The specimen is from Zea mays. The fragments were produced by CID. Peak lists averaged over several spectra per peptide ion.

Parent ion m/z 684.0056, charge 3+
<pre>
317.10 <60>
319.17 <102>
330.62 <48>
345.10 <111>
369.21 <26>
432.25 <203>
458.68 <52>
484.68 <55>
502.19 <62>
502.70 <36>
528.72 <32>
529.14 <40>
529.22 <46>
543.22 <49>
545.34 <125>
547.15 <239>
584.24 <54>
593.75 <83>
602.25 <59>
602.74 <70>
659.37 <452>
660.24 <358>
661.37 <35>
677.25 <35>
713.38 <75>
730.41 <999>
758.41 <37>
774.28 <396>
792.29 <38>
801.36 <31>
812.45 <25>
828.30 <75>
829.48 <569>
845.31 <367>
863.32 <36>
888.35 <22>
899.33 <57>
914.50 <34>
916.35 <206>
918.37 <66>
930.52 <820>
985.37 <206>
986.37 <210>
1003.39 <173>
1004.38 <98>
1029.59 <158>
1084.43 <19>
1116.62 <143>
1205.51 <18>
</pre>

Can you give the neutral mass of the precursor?
In daltons, 2048.995, from (m/z − 1.00728) × 3.

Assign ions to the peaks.
319.17: y3; 432.25: y4; 545.34: y5; 659.37: y6; 730.41: y7; 829.48: y8; 930.52: y9; 1029.59: y10; 1116.62: y11; 792.29: b6; 863.32: b7; 713.38: y7-NH3; 812.45: y8-NH3; 345.10: b2-H2O; 547.15: b4-H2O; 660.24: b5-H2O; 774.28: b6-H2O; 845.31: b7-H2O; 916.35: b8-H2O; 1003.39: b9-H2O; 1004.38: b9-H2O isotope

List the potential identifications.
W[Oxidation]C[Carbamidomethyl]SDLNAASVTVANLLGSR (99%)

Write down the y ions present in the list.
y3, y4, y5, y6, y7, y8, y9, y10 and y11.

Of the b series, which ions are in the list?
b6 and b7.

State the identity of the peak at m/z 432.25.
It is y4 at m/z 432.25: the last 4 residues (LGSR), charge 1+.